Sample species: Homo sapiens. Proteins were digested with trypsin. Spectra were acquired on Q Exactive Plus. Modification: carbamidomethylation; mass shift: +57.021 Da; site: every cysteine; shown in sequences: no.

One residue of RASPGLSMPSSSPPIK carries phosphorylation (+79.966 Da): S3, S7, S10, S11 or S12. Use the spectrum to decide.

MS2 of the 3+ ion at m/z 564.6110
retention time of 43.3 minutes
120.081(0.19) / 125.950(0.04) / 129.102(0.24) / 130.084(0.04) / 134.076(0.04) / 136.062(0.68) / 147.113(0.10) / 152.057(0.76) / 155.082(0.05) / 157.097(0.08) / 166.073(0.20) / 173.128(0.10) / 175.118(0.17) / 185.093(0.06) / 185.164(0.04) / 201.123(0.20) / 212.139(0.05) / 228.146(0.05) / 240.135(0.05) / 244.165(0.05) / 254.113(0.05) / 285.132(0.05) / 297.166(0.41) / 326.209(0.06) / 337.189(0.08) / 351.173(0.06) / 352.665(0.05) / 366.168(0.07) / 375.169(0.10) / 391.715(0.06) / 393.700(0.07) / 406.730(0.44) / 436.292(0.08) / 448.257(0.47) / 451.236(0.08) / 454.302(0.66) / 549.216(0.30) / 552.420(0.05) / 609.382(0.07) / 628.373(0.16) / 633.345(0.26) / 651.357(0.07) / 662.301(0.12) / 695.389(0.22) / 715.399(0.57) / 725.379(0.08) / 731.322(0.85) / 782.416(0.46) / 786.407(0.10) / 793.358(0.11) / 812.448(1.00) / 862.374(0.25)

Looking at b5 at 549.216 and b6 at 662.301, the match is with S3, not with S7. The fragment evidence, y8++ at 406.730, y7 at 715.399 and y8 at 812.448, agrees with S3 but not with S10. Localization to S3 is in line with y8++ at 406.730, y7 at 715.399 and y8 at 812.448; localization to S11 is not. S3 is the site: RAS[Phospho]PGLSMPSSSPPIK.

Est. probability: 99%
Ion assignments:
y8: 812.448
b7-H2O: 731.322
y4: 454.302
y7: 715.399
y8++: 406.730
b3-H3PO4: 297.166
b5: 549.216
y1-H2O: 129.102
int LS: 201.123
y6: 628.373
b6: 662.301
y1: 147.113
int LS-CO: 173.128
b7++: 375.169
int PS-CO: 157.097
y4-H2O: 436.292
b5-H3PO4: 451.236
b7-H2O++: 366.168
b7-H3PO4: 651.357
int PS: 185.093
int PG: 155.082
b2: 228.146
y1-NH3: 130.084